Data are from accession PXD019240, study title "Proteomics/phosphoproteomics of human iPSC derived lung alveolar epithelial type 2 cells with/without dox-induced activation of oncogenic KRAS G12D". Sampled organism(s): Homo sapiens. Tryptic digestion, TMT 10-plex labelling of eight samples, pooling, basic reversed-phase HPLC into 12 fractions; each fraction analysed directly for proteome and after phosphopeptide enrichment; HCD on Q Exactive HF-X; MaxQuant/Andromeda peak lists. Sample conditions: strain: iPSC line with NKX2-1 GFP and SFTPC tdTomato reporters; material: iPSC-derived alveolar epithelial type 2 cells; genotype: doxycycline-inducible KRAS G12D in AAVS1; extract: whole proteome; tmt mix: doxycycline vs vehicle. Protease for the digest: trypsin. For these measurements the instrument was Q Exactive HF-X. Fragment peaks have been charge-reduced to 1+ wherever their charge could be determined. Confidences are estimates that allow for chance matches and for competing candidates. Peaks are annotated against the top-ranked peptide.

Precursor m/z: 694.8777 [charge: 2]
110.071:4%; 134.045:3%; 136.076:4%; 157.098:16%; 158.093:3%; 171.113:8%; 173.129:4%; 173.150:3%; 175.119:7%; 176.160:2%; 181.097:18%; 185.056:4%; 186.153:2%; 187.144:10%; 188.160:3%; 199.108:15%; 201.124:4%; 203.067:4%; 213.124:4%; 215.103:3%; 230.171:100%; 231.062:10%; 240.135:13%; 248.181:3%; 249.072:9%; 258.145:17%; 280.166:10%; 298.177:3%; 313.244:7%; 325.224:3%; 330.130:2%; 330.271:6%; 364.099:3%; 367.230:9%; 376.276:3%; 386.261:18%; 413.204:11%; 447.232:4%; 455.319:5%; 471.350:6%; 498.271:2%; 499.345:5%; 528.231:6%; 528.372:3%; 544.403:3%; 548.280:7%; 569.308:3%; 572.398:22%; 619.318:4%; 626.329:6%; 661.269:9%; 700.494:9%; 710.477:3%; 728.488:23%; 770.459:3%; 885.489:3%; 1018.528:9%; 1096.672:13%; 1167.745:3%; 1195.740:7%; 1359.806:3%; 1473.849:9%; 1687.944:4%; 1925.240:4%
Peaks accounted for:
- y1 +D, 134.045
- y2 +D, 249.072
- y3 +D, 364.099
- y6 +PTV, 661.269
- y7 +K(+229.16), 1018.528
- b2 +GV, 157.098
- b3 +T, 258.145
- b5 +IK(+229.16), 728.488
- y2-H2O, 231.062
- b3-H2O, 240.135
- b5-H2O, 710.477
- a5, 700.494
- int PTV-H2O, 280.166
- int PTV, 298.177
- int VDD, 330.130
- int PTVD, 413.204
- int PTVDD, 528.231
- int TIK(+229.16), 572.398
- cleaved tag, 230.171
Suggested sequence: GVTIK(+229.16)PTVDDD (99%)
Modified residues: a TMT 6/10/11-plex tag on K5
Elemental formula: C57[13C]4H102N13[15N]O22
Precursor mass error: +0.8 ppm
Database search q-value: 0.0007
Neutral mass: 1387.741 Da